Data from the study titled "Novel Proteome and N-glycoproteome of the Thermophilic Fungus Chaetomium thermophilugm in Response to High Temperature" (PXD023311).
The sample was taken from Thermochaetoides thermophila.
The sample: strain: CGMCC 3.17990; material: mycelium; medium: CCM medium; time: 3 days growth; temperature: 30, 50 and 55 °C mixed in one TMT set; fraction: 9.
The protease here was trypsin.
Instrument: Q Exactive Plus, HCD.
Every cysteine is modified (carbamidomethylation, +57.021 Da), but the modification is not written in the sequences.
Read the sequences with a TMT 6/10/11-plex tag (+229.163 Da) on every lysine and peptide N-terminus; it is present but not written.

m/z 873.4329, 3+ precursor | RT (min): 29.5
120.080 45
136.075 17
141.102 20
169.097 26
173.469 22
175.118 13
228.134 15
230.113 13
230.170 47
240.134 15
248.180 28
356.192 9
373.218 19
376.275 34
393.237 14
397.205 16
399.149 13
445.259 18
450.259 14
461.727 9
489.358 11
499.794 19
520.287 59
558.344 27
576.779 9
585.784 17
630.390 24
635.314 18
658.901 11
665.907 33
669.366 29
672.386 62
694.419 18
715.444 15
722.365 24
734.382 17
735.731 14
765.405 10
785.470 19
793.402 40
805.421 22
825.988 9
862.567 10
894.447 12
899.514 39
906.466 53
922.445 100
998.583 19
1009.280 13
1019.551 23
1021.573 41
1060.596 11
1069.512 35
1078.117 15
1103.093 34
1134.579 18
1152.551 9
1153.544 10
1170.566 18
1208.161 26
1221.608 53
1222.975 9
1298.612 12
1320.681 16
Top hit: YNTNAEFTQVSDITAVDFPTR
Estimated confidence: 0.99
Mods: only the fixed ones
Precursor error: -3.6 ppm
Matched intensity: 50%
Cleavages seen: 17 of 20
Organism: Chaetomium thermophilum
Measured neutral mass: 2617.277 Da
Order not fixed by the main ion series: N2-N4, P19-T20
Peak assignments: 922.445 -> b6 | 520.287 -> y4 | 906.466 -> y8 | 1221.608 -> y11 | 230.170 -> cleaved tag | 120.080 -> immonium F | 793.402 -> b5 | 1069.512 -> b7 | 722.365 -> b4 | 1019.551 -> y9 | 805.421 -> y7 | 373.218 -> y3 | 635.314 -> y5 | 1134.579 -> y10 | 1170.566 -> b8 | 136.075 -> immonium Y | 734.382 -> y6 | 1320.681 -> y12 | 228.134 -> internal QV | 393.237 -> b1 | 175.118 -> y1 | 230.113 -> internal TQ | 1298.612 -> b9 | 894.447 -> a6 | 765.405 -> a5 | 1153.544 -> b8-NH3 | 1152.551 -> b8-H2O | 356.192 -> y3-NH3